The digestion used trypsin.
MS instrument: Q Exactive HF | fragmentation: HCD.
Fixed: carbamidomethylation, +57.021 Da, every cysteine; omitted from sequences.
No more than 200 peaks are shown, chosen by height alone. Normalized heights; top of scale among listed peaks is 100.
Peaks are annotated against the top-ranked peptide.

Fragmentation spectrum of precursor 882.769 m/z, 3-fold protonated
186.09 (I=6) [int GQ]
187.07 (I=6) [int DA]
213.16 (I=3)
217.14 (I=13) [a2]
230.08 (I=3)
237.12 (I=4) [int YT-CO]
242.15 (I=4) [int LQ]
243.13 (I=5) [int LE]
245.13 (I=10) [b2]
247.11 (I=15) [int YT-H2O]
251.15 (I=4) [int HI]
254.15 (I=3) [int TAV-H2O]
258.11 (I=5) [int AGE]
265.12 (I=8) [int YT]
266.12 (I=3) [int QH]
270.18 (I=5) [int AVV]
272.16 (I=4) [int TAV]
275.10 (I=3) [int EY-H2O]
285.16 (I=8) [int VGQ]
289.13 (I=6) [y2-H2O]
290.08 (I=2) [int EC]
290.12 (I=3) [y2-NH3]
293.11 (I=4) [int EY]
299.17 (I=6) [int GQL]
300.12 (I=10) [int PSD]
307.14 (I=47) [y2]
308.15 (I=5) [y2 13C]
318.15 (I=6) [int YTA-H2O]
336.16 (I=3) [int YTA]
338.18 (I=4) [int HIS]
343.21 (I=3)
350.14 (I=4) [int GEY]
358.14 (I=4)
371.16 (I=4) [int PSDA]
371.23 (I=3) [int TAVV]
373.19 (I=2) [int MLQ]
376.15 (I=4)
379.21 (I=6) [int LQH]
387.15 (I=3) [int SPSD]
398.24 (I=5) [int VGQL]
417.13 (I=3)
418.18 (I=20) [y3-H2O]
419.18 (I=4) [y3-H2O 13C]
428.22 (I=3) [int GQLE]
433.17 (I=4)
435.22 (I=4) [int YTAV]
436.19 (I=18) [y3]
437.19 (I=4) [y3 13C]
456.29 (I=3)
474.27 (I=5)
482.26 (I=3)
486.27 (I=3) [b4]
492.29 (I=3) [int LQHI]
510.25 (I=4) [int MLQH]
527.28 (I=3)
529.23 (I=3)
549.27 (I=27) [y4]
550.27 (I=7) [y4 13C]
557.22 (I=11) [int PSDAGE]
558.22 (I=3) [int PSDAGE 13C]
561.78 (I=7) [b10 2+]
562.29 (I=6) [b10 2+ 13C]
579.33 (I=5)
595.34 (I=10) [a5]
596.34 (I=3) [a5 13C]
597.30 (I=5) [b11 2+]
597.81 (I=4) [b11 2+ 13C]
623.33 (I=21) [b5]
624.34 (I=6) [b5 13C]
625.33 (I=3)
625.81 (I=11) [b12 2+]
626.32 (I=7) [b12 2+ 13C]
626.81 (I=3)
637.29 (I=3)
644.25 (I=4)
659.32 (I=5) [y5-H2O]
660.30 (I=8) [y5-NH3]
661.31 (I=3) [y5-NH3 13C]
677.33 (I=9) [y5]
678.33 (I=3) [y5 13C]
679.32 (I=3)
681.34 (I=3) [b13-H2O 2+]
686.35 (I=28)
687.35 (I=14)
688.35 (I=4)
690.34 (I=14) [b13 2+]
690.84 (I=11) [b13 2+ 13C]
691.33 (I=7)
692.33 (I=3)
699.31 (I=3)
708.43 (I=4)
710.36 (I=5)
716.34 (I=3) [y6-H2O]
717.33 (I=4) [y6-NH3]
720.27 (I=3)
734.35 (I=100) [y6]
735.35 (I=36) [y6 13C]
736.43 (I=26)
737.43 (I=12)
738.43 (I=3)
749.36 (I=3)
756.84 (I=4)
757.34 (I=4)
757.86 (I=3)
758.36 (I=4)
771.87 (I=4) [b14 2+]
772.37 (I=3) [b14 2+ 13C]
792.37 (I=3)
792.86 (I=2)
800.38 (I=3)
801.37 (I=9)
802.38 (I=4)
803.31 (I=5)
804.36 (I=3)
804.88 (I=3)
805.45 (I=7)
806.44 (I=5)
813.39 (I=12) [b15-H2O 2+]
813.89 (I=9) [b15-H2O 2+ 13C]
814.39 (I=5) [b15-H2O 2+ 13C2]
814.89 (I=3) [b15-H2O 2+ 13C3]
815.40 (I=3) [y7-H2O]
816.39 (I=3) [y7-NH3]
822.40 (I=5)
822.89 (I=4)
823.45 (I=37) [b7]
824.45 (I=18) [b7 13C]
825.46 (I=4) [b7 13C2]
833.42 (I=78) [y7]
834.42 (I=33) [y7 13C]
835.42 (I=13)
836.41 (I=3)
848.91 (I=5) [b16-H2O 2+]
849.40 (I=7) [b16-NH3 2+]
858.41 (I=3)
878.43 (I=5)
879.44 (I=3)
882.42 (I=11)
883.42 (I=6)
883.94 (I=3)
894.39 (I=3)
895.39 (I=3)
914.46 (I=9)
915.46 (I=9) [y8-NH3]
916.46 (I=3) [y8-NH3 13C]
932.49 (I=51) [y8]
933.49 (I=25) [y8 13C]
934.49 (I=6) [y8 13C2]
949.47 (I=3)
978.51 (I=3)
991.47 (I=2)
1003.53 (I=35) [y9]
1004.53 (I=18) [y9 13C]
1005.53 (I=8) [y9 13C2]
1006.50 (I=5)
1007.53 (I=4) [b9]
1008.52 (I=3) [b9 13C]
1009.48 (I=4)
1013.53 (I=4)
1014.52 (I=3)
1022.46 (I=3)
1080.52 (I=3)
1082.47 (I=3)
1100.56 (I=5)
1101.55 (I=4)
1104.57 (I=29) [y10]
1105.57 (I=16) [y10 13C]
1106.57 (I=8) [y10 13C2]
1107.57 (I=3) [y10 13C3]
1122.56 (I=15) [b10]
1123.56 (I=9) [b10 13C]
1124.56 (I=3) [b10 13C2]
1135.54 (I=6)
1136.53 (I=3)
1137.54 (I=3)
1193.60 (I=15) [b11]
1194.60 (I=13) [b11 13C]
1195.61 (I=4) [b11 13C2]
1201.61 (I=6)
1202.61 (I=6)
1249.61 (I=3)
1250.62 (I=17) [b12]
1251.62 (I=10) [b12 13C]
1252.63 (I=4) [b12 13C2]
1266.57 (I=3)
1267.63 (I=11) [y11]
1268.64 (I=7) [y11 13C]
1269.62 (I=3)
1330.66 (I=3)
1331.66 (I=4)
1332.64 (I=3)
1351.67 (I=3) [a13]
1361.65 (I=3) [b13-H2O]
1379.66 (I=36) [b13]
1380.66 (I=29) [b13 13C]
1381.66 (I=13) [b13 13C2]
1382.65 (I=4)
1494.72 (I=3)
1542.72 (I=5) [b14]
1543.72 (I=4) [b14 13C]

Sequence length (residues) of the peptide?
It has 24 residues.

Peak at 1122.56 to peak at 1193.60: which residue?
Gap: 71.04 | Match: alanine (A) | Residue mass: 71.04

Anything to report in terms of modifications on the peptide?
Negative.

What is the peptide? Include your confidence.
LMLQHISPSDAGEYTAVVGQLECK (0.99)

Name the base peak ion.
m/z 734.35 is y6: the last 6 residues (GQLECK), charge 1+.

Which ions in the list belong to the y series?
y2, y3, y4, y5, y6, y7, y8, y9, y10 and y11.

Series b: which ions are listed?
b2, b4, b5, b7, b9, b10, b11, b12, b13 and b14.

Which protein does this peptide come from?
Titin (A0A8D0P1X1), residues 2801 to 2824; it is shared, with other genes numbering 31.